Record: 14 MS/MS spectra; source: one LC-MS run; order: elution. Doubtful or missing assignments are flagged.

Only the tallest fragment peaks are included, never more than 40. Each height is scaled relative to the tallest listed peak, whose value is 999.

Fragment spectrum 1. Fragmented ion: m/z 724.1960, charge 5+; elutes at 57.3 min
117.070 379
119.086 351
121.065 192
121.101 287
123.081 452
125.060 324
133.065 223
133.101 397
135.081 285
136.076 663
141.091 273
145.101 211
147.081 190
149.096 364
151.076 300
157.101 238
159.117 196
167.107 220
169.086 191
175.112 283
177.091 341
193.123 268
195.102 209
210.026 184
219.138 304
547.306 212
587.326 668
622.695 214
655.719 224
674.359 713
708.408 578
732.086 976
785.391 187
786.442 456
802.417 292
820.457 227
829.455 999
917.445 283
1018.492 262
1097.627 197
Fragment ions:
Imm-Y: 136.08
b9(3+): 547.31
y7: 587.33
b11(3+): 622.70
b12(3+): 655.72
y8: 674.36
b14(3+): 708.41
b15(3+): 732.09
y9-17: 785.39
b16(3+): 786.44
y9: 802.42
b9(2+): 820.46
b17(3+): 829.46
y10: 917.45
y11: 1018.49
b15(2+): 1097.63
Top hit: (+229.16)-C(+57.02)LREEIHK(+229.16)DLLVTGAYEITDQSGGAGGLR
Confidence: 90%
Calculated monoisotopic mass: 3615.9085 Da; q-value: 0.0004; Measured neutral mass: 3615.944 Da

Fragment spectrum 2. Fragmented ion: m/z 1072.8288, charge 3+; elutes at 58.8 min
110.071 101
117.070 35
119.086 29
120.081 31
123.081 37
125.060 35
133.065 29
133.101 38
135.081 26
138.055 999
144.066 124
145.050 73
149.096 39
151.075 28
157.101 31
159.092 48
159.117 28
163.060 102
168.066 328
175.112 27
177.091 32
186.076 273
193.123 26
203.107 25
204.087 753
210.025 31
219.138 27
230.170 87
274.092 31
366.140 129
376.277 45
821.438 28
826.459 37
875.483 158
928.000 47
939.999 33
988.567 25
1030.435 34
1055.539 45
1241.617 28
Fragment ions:
Imm-H: 110.07
Imm-F: 120.08
Imm-W: 159.09
cleaved tag: 230.17
y1: 376.28
b5: 821.44
y6: 1030.44
b7: 1055.54
b8: 1241.62
Top hit: (+229.16)-VTYNNFSWHASTEC(+57.02)FLC(+57.02)SC(+57.02)C(+57.02)SK(+229.16)
Confidence: 60%
Measured neutral mass: 3215.465 Da

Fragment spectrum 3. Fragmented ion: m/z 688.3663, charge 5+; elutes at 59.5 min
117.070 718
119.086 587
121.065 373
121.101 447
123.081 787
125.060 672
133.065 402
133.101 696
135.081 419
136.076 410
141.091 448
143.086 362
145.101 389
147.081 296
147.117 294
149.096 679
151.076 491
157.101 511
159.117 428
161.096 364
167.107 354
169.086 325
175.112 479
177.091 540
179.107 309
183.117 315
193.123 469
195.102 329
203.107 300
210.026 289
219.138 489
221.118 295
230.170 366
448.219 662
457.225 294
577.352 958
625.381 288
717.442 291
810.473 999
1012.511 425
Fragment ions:
Imm-Y: 136.08
cleaved tag: 230.17
b6-18(2+): 448.22
b6(2+): 457.23
y4: 577.35
y8(2+): 625.38
y10(2+): 717.44
y12(2+): 810.47
b7: 1012.51
Top hit: (+229.16)-HIDC(+57.02)ASVYGNETEIGEALK(+229.16)ESVGSGK(+229.16)
Confidence: 60%
Measured neutral mass: 3436.795 Da

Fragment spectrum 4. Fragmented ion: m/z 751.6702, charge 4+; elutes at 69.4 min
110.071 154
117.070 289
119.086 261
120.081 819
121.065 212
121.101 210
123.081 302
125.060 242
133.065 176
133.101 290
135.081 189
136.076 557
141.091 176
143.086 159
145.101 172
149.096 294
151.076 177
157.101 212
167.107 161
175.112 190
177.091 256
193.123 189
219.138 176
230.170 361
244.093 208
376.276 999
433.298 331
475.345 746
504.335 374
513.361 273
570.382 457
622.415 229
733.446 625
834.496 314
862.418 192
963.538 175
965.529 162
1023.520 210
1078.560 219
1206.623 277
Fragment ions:
Imm-Y: 136.08
cleaved tag: 230.17
y1: 376.28
y2: 433.30
y3: 504.34
b6: 862.42
Top hit: (+229.16)-AEAETMYQIK(+229.16)YEELQTLAGK(+229.16)
Confidence: 60%
Measured neutral mass: 3002.652 Da
Further peaks fit a co-eluting peptide: (+229.16)-GILGYTEDQVVSC(+57.02)DFNSNSHSSTFDAGAGIALNDNFVK(+229.16), charge 6, m/z 752.21; its peaks: y2 475.35, b3 513.36, b4 570.38, y3 622.42, b5 733.45, b6 834.50, b7 963.54, y6 965.53, b8 1078.56, b9 1206.62

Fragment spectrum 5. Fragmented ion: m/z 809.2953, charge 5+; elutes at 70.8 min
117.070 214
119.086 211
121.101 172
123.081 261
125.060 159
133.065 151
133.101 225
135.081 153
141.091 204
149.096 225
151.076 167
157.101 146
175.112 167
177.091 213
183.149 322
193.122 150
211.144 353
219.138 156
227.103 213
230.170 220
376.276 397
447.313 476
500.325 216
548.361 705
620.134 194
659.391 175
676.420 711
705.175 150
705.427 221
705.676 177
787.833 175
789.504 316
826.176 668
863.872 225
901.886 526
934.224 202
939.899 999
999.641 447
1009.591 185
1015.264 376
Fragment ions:
internal PL-28: 183.15
internal PL: 211.14
internal PE: 227.10
cleaved tag: 230.17
y1: 376.28
y2: 447.31
y7(2+): 500.33
y3: 548.36
y4-17: 659.39
y4: 676.42
b15(3+): 787.83
y5: 789.50
b16(3+): 826.18
b17(3+): 863.87
b18(3+): 901.89
b19(3+): 939.90
y7: 999.64
b21(3+): 1015.26
Top hit: (+229.16)-IAIQHLDK(+229.16)ISDK(+229.16)VLVDINNPEPLIQTAK(+229.16)
Confidence: 90%
Calculated monoisotopic mass: 4041.4013 Da; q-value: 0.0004; Measured neutral mass: 4041.440 Da

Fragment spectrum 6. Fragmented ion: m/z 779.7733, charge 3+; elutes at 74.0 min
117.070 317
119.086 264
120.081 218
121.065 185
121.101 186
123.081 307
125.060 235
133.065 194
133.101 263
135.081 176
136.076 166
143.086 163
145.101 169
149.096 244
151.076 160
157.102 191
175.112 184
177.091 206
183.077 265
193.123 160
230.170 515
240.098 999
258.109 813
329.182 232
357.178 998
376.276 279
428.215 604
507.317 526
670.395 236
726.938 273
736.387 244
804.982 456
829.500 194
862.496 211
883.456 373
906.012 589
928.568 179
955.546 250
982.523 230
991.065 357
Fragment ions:
Imm-F: 120.08
b2-18: 183.08
cleaved tag: 230.17
b3-18: 240.10
b3: 258.11
a4: 329.18
b4: 357.18
y1: 376.28
b5: 428.22
y2: 507.32
y7(2+): 670.40
y8(2+): 726.94
y4: 736.39
y10(2+): 804.98
y11(2+): 862.50
y5: 883.46
y12(2+): 906.01
y13(2+): 955.55
y6: 982.52
y14(2+): 991.07
Top hit: (+42.01)-ASGVAVSDGVIK(+229.16)VFNDMK(+229.16)
Confidence: 99%
Calculated monoisotopic mass: 2336.2816 Da; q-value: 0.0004; Measured neutral mass: 2336.298 Da

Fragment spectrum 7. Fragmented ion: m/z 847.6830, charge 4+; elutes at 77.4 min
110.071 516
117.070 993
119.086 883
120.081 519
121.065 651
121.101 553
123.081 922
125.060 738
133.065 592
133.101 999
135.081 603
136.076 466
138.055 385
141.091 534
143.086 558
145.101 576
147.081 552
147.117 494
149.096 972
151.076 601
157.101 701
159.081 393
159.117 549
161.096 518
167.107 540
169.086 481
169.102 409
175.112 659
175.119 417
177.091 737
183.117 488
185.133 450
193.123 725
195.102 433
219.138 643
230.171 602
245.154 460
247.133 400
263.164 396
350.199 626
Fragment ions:
Imm-Y: 136.08
y1: 175.12
cleaved tag: 230.17
y6(2+): 350.20
Top hit: (+229.16)-YDEELEERLVEWIVVQC(+57.02)GPDVGRPDR
Confidence: 60%
Measured neutral mass: 3386.703 Da

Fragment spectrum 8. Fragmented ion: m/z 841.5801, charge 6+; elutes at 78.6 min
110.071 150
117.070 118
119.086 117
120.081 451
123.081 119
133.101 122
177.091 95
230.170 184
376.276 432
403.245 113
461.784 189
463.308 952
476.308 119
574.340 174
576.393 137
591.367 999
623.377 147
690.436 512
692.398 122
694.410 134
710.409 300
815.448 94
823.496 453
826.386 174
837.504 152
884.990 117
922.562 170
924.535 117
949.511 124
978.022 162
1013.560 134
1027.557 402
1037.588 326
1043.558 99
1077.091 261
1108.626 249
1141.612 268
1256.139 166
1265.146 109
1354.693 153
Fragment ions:
Imm-H: 110.07
Imm-F: 120.08
cleaved tag: 230.17
y1: 376.28
y2: 463.31
y3: 576.39
b13(2+): 826.39
Top hit: (+229.16)-VTYMVHDFEEGGGVAMGMYNQDK(+229.16)SIEDFAHSSFQMALSK(+229.16)
Confidence: 60%
Measured neutral mass: 5043.437 Da

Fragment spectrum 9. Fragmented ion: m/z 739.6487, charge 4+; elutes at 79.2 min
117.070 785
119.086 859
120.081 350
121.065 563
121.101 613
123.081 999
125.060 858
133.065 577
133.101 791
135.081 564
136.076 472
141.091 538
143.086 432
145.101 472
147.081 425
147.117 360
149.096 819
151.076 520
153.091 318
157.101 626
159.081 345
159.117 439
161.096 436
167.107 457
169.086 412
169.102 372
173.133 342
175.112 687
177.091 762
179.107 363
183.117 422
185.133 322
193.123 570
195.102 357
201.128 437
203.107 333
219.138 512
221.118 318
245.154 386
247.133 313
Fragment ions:
Imm-F: 120.08
Imm-Y: 136.08
Top hit: (+229.16)-GVWSGEYNFEK(+229.16)EEELVELLAR
Confidence: 60%
Could also be: (+229.16)-GDVMVTC(+57.02)YHK(+229.16)GGQGTDRTLVFR 5%
The evidence is split between these peptides.
Measured neutral mass: 2954.566 Da

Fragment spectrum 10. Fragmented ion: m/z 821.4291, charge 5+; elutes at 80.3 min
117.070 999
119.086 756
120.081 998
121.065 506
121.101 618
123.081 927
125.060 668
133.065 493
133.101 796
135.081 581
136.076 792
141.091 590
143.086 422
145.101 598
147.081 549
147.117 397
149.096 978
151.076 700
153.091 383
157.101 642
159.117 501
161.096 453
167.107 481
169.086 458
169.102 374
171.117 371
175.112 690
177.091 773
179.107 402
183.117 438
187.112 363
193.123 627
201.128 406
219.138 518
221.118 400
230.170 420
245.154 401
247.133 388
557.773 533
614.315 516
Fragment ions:
Imm-F: 120.08
Imm-Y: 136.08
cleaved tag: 230.17
b8(2+): 557.77
b9(2+): 614.32
Top hit: (+229.16)-ADHGDEIFLVFGYQFGNIK(+229.16)LPYTEEEEQLSR
Confidence: 60%
Measured neutral mass: 4102.109 Da

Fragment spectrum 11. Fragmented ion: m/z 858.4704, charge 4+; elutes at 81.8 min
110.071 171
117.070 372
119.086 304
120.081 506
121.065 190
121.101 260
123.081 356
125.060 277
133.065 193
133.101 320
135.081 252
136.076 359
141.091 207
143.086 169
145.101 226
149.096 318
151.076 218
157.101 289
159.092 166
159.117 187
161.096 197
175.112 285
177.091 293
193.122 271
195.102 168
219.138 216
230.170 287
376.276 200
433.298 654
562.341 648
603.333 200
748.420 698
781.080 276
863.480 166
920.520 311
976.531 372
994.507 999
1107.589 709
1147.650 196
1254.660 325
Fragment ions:
Imm-F: 120.08
Imm-Y: 136.08
Imm-W: 159.09
cleaved tag: 230.17
b6(2+): 603.33
b15(3+): 781.08
y7: 920.52
y10: 1147.65
Top hit: (+229.16)-TWSEK(+229.16)DLRELFEQYGAVYEINILR
Confidence: 60%
Measured neutral mass: 3429.852 Da

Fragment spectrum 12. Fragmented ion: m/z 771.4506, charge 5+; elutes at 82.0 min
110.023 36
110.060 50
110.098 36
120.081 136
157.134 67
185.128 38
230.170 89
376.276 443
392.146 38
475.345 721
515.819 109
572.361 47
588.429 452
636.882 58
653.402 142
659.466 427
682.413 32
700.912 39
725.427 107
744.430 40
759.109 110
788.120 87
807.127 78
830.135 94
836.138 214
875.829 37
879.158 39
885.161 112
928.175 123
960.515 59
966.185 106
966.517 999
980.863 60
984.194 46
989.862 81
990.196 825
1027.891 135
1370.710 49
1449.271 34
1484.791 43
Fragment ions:
Imm-F: 120.08
internal AL-28: 157.13
internal AL: 185.13
cleaved tag: 230.17
y1: 376.28
internal FED: 392.15
y2: 475.35
b5(2+): 515.82
b6(2+): 572.36
y3: 588.43
b7(2+): 636.88
b11(3+): 653.40
y4: 659.47
b12(3+): 682.41
b8(2+): 700.91
b13(3+): 725.43
b9(2+): 744.43
b14(3+): 759.11
b15(3+): 788.12
b16(3+): 807.13
b17(3+): 836.14
b18(3+): 885.16
b19(3+): 928.18
b20(3+): 966.52
b21(3+): 990.20
b22(3+): 1027.89
b20(2+): 1449.27
b21(2+): 1484.79
Top hit: (+229.16)-ISQK(+229.16)DIEQSIK(+229.16)SETSGSFEDALLAIVK(+229.16)
Confidence: 99%
Calculated monoisotopic mass: 3852.1907 Da; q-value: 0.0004; Measured neutral mass: 3852.217 Da

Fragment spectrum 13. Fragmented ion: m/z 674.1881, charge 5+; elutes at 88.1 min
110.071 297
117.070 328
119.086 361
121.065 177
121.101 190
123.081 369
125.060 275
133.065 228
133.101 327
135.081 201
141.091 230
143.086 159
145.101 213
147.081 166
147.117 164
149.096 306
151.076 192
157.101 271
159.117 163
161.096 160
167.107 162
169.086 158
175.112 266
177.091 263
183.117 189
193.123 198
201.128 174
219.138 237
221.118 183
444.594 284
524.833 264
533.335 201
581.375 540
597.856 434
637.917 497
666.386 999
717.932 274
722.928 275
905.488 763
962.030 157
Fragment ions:
Imm-H: 110.07
y9(3+): 444.59
b6(2+): 524.83
y7(2+): 533.34
b7(2+): 581.38
y8(2+): 597.86
b8(2+): 637.92
y9(2+): 666.39
b9(2+): 717.93
y10(2+): 722.93
b12(2+): 905.49
b13(2+): 962.03
Top hit: (+229.16)-SLGK(+229.16)FGIIC(+57.02)MEDLIHEIYTVGK(+229.16)R
Confidence: 90%
Calculated monoisotopic mass: 3365.8812 Da; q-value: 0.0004; Measured neutral mass: 3365.904 Da

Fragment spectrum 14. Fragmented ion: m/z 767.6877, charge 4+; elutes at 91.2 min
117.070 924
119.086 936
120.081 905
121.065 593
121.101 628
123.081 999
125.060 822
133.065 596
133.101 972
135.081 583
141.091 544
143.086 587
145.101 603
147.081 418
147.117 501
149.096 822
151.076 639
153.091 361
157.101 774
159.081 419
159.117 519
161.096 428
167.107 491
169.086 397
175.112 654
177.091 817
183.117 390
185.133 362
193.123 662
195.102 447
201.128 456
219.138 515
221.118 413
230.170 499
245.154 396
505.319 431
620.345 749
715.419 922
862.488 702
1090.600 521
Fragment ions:
Imm-F: 120.08
cleaved tag: 230.17
y2: 505.32
y3: 620.35
b5: 715.42
b6: 862.49
b8: 1090.60
Top hit: (+229.16)-TLGVDFIDVATK(+229.16)VMIGESIDEK(+229.16)
Confidence: 60%
Measured neutral mass: 3066.722 Da

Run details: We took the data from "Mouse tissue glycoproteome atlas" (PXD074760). Organism of origin: Mus musculus. This study builds a tissue-resolved N-glycoproteome and proteome atlas of adult male and female C57BL/6N mice across 19 tissues to find sex-linked glycosylation differences. For each tissue, digests from five male and five female mice plus a pooled reference were TMT11plex-labelled, then analysed as HILIC-enriched glycopeptide and unenriched peptide fractions. RIPA lysis, acetone precipitation, reduction/alkylation, trypsin digestion, TMT11plex labelling per tissue (5 male, 5 female, pooled reference), ZIC-HILIC glycopeptide enrichment; nanoLC on Aurora column, Orbitrap Exploris 240, positive DDA, stepped HCD for glycopeptides. Sample conditions: strain: C57BL/6N; material: small intestine; extract: glycopeptide enriched (ZIC-HILIC); sex: 5 male and 5 female mice plus pooled reference in one TMT set. Proteins were digested with trypsin. Fragment spectra were generated by HCD and measured on Orbitrap Exploris 240.